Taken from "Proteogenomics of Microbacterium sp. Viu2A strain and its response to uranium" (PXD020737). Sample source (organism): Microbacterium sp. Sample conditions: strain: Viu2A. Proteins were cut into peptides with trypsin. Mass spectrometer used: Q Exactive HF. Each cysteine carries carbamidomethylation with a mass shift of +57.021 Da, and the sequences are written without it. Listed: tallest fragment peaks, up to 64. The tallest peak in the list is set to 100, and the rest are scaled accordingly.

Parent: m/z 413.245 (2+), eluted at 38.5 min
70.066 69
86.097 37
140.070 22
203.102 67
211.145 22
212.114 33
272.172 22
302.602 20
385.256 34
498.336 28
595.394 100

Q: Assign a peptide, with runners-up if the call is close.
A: TEPILPR
Assignment confidence: very strong
Could also be: nothing close

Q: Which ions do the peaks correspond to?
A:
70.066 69 imm P
86.097 37 imm L/I
140.070 22 ?
203.102 67 a2
211.145 22 internal-PI
212.114 33 ?
272.172 22 y2
302.602 20 ?
385.256 34 y3
498.336 28 y4
595.394 100 y5